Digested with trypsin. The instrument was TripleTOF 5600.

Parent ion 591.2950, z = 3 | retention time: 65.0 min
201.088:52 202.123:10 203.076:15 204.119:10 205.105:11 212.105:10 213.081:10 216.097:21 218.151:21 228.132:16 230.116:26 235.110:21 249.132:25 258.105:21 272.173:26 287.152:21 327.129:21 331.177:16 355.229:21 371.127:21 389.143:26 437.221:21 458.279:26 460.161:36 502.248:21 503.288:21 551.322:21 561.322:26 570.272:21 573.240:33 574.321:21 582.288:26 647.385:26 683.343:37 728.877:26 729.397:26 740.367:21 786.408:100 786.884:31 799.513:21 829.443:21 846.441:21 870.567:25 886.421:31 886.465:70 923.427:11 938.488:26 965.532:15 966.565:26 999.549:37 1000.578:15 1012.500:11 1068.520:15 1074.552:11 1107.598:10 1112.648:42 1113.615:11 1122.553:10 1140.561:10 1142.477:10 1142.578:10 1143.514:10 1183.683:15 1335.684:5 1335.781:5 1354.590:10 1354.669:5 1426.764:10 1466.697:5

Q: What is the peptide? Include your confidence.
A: AEDSDAALLGHMMIVAK
Assignment confidence: 99%

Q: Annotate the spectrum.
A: 786.408 = y15 2+; 886.465 = y8; 201.088 = b2; 1112.648 = y10; 999.549 = y9; 886.421 = b9; 728.877 = y14 2+; 829.443 = y7; 218.151 = y2; 1183.683 = y11

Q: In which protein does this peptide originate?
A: Histidine triad nucleotide binding protein 1 (hint1, A0A060XN24), residues 66 to 82.

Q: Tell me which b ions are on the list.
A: b2 and b9.